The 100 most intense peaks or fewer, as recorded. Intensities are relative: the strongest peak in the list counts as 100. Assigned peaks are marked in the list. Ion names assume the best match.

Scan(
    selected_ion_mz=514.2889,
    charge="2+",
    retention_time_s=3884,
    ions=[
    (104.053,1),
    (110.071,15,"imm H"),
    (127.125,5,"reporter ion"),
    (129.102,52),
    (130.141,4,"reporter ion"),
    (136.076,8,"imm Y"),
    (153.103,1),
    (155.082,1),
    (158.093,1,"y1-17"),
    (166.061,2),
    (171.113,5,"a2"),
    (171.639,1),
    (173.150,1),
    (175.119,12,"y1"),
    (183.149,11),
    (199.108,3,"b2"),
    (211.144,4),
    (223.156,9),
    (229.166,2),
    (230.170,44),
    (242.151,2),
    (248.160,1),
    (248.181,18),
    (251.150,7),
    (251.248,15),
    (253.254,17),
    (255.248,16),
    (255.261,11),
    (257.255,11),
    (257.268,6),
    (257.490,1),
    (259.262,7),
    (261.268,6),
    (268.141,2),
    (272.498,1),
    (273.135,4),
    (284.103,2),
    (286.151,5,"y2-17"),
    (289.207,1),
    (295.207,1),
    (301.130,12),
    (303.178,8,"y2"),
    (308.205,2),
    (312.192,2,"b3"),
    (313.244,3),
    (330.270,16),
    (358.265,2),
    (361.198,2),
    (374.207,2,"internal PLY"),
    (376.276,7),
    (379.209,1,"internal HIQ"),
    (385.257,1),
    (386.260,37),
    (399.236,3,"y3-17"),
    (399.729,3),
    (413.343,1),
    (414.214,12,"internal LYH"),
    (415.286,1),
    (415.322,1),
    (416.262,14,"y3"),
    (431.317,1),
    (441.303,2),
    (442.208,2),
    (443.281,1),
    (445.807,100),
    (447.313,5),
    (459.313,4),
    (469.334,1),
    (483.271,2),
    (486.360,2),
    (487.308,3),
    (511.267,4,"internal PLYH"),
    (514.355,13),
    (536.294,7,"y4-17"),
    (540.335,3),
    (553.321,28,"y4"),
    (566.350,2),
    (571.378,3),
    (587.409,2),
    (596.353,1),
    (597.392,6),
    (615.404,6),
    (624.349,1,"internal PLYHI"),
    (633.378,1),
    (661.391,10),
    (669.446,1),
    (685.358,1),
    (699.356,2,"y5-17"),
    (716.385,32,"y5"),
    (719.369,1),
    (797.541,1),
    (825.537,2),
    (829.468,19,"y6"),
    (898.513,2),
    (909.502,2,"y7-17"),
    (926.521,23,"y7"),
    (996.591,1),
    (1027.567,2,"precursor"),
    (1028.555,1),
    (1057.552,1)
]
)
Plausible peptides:
1. TPLYHIQR (confidence 99%)
Mods: none; Chemical formula: C47H74N14O12; Precursor error: +2.1 ppm; Intensity explained: 29%; Backbone bonds with an ion: 7 of 7; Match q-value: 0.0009

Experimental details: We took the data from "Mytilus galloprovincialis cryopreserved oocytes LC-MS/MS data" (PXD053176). Sampled organism(s): Mytilus galloprovincialis. Conditions of this sample: material: oocytes; multiplexed conditions: seawater control, DMSO 1.5 M, ethylene glycol 1.5 M, each cryoprotectant with flash freezing or monitored slow freezing; fraction: 6. The enzyme used for digestion was trypsin. Instrument = LTQ Orbitrap Elite.